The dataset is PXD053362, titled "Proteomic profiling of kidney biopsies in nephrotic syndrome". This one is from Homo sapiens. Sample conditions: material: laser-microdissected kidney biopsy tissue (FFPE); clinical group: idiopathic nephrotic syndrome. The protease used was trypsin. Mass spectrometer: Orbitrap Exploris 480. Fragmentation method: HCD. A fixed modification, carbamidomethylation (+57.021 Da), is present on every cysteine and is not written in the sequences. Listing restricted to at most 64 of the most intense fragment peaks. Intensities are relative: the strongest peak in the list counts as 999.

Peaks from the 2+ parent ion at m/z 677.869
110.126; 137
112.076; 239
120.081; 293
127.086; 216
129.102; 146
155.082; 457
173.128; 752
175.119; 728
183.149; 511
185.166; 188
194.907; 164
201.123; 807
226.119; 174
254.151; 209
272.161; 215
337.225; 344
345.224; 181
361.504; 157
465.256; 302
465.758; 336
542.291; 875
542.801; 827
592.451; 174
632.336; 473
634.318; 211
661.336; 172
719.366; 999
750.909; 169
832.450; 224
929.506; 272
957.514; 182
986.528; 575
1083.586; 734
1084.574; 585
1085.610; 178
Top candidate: SLAPGPISGTEGLR
Reliability: 99%
Modifications: none; Formula: C58H99N17O20; Theoretical neutral mass: 1353.7252 Da; Intensity explained: 65%; Source protein: Peroxisomal 2,4-dienoyl-CoA reductase [(3E)-enoyl-CoA-producing] (DECR2, Q9NUI1); Position in protein: 205-218; Precursor neutral mass: 1353.723 Da; Residues whose order the peaks leave open: S1-L2, G9-E11, G12-L13
Marked peaks:
mz,ion
127.086,int. PG-28
155.082,int. PG
173.128,a2
175.119,y1
201.123,b2
226.119,int. APG
254.151,b3-18
272.161,b3
345.224,y3
465.256,y9(2+)
465.758,y9(2+) M+1
542.291,y11(2+)
632.336,y6
719.366,y7
832.450,y8
929.506,y9
986.528,y10
1083.586,y11